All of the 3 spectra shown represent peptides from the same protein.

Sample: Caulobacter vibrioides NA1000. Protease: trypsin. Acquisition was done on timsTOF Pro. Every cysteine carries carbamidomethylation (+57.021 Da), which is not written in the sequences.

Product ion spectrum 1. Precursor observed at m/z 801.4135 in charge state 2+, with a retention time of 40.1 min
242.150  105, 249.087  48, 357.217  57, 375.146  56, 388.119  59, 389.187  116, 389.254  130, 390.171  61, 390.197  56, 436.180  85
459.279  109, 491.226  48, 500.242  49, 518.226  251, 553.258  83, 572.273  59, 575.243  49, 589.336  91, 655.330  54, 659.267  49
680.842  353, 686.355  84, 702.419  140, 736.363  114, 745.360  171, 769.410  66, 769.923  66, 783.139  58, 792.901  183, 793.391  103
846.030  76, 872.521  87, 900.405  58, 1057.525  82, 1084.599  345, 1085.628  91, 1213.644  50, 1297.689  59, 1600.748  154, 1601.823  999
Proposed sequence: LQM[Oxidation]EPDAVLEAITR
Reliability: near certain, 99%
Other possibilities: none
Matched peaks: 242.150 [b2] | 389.187 [b3] | 389.254 [y3] | 518.226 [b4] | 589.336 [y5] | 680.842 [y12 2+] | 702.419 [y6] | 736.363 [y13-NH3 2+] | 769.410 [precursor-CH4SO 2+] | 792.901 [precursor-NH3 2+] | 872.521 [y8] | 900.405 [b8] | 1084.599 [y10] | 1213.644 [y11] | 1601.823 [precursor]

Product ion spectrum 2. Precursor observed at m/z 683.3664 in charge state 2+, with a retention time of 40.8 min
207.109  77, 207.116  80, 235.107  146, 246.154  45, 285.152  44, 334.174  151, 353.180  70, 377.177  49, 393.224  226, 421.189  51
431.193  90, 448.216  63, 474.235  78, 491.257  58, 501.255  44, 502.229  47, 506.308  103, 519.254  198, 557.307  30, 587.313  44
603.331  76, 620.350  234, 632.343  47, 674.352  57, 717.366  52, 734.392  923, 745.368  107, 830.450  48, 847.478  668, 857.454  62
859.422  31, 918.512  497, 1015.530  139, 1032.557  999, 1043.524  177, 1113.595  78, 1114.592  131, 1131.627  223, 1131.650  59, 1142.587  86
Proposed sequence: AYVNALNNLFAR
Reliability: near certain, 99%
Other possibilities: none
Matched peaks: 207.116 [a2] | 235.107 [b2] | 246.154 [y2] | 285.152 [internal VNA] | 334.174 [b3] | 393.224 [y3] | 431.193 [b4-NH3] | 448.216 [b4] | 491.257 [a5] | 502.229 [b5-NH3] | 506.308 [y4] | 519.254 [b5] | 603.331 [y5-NH3] | 620.350 [y5] | 632.343 [b6] | 674.352 [precursor-H2O 2+] | 717.366 [y6-NH3] | 734.392 [y6] | 830.450 [y7-NH3] | 847.478 [y7] | 918.512 [y8] | 1015.530 [y9-NH3] | 1032.557 [y9] | 1114.592 [y10-NH3] | 1131.627 [y10]

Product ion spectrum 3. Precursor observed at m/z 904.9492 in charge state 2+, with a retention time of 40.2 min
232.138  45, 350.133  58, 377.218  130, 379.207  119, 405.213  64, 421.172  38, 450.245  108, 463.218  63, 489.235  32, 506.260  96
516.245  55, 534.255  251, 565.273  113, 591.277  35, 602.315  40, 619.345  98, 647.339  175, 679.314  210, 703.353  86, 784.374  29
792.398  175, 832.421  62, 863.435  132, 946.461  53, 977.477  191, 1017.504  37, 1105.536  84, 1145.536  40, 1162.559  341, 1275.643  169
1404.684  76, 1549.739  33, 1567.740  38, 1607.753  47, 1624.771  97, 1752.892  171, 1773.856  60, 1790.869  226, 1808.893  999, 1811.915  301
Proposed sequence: ALGYELGQNALNDAFGR
Reliability: near certain, 99%
Other possibilities: none
Matched peaks: 232.138 [y2] | 350.133 [internal GYE] | 377.218 [a4] | 379.207 [y3] | 405.213 [b4] | 450.245 [y4] | 463.218 [internal LGYE] | 506.260 [a5] | 516.245 [b5-H2O] | 534.255 [b5] | 565.273 [y5] | 619.345 [a6] | 647.339 [b6] | 679.314 [y6] | 784.374 [y14 2+] | 792.398 [y7] | 832.421 [b8] | 863.435 [y8] | 946.461 [b9] | 977.477 [y9] | 1017.504 [b10] | 1105.536 [y10] | 1145.536 [y11-NH3] | 1162.559 [y11] | 1275.643 [y12] | 1404.684 [y13] | 1549.739 [y14-H2O] | 1567.740 [y14] | 1607.753 [y15-NH3] | 1624.771 [y15] | 1808.893 [precursor]

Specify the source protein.
2-isopropylmalate synthase (leuA, B8H607).

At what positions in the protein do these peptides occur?
LQMEPDAVLEAITR (121-134), ALGYELGQNALNDAFGR (353-369), AYVNALNNLFAR (499-510).

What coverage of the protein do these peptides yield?
Of 524 residues, they cover 43 (8%).